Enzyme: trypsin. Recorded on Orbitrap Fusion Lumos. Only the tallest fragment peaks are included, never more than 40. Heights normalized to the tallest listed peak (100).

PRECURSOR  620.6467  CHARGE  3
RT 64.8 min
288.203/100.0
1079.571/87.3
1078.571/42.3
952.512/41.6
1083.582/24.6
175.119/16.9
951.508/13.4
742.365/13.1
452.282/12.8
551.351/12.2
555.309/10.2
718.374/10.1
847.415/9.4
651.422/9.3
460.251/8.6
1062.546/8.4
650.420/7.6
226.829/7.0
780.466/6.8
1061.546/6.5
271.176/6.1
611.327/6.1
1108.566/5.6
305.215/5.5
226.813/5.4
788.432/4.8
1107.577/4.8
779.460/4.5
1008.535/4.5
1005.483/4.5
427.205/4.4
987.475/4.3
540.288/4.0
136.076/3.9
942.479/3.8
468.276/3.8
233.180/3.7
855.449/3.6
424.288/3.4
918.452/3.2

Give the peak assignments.
* 175.119 = y1 +R
* 427.205 = y3 +HD
* 540.288 = y4 +L
* 611.327 = y5 +A
* 742.365 = y6 +M
* 855.449 = y7 +L
* 942.479 = y8 +S
* 468.276 = b1 +[TMTpro]-Y
* 555.309 = b2 +S
* 718.374 = b3 +Y
* 847.415 = b4 +E
* 918.452 = b5 +A
* 1005.483 = b6 +S
* 987.475 = b6-H2O
* 136.076 = imm Y
* 305.215 = tag ion

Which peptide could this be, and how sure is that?
[TMTpro]-YSYEASLMALHDR
Est. probability: 0.99
Probable co-eluting peptide: [TMTpro]-FVVEGDLR (2+), giving y2 288.203, y4 460.251, b2 551.351, b3 650.420, b4 779.460, b6 951.508